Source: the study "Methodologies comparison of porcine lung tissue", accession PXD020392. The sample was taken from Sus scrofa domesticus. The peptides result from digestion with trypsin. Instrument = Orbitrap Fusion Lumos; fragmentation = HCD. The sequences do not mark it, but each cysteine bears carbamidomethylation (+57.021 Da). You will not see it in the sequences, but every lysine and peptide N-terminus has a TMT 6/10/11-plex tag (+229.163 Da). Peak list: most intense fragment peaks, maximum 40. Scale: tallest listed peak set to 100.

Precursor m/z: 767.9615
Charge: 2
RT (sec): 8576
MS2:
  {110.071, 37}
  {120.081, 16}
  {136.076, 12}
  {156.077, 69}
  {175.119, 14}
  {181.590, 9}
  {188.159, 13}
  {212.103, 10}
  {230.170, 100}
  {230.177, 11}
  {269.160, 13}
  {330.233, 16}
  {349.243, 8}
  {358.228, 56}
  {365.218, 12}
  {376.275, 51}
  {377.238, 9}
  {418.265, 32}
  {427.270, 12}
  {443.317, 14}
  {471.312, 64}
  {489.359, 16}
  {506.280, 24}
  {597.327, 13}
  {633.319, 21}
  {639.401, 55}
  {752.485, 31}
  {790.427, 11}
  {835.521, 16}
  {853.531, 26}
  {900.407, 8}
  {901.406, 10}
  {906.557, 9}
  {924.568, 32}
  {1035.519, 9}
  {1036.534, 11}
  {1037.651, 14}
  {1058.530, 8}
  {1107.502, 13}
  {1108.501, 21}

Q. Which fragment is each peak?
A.
- 110.071: imm(H)
- 156.077: y1
- 230.170: intact tag
- 269.160: y2
- 330.233: a1
- 358.228: b1
- 443.317: a2
- 471.312: b2
- 639.401: b4
- 752.485: b5
- 835.521: b6-18
- 853.531: b6
- 906.557: b7-18
- 924.568: b7
- 1037.651: b8

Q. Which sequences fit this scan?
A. QLPALTALQTLH (prob. 99%)

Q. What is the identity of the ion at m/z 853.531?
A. The identity of the m/z 853.531 peak is b6: the first 6 residues (QLPALT), charge 1+.

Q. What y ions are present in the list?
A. y1 and y2.

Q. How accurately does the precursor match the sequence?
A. The calculated m/z comes out at 767.9614, for an error of +0.2 ppm.

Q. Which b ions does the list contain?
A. b1, b2, b4, b5, b6, b7 and b8.